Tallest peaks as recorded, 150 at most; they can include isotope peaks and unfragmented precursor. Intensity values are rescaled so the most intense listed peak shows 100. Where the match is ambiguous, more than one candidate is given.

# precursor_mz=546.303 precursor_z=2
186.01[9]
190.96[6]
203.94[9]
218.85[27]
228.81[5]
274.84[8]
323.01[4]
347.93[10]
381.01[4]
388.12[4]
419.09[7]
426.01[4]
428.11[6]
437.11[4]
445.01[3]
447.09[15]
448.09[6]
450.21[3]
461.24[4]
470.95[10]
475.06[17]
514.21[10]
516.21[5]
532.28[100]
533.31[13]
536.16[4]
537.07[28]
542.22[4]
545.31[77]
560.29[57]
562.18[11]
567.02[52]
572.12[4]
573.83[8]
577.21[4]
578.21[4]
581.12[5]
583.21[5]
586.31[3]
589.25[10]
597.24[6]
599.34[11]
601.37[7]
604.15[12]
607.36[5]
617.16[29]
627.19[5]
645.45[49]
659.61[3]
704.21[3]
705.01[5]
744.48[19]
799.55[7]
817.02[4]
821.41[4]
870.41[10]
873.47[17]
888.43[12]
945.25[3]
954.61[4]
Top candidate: FAEVLGSIAGK, 99%
Mods: none | Formula: C50H82N12O15 | Matched intensity: 62% | From protein: ATP synthase gamma chain (atpG, K0NG51) | Protein positions: 49-59 | Measured neutral mass: 1090.591 Da
Assigned peaks:
186.01,y2-H2O
190.96,a2
203.94,y2
218.85,b2
347.93,b3
388.12,y4
419.09,a4
447.09,b4
448.09,b4 isotope
475.06,y5
514.21,y6-H2O
532.28,y6
533.31,y6 isotope
537.07,precursor-H2O++
542.22,b5-H2O
560.29,b5
589.25,a6
599.34,b6-H2O
617.16,b6
645.45,y7
704.21,b7
744.48,y8
870.41,b9-H2O
873.47,y9
888.43,b9

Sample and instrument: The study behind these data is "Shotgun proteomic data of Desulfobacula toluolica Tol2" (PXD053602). The sample analysed here came from Desulfobacula toluolica Tol2. The study compares proteomes of the sulfate-reducing bacterium Desulfobacula toluolica Tol2 grown on different organic substrates, as part of a comparative proteogenomic analysis of six Desulfobacteraceae members. Soluble proteins were analysed by gel-free shotgun proteomics for each substrate condition. Conditions of this sample: strain: Tol2; material: cells. Enzyme used for proteolysis: trypsin. Mass spectrometer used: Bruker Daltonics amaZon series. Fragment tolerance: 0.5 m/z.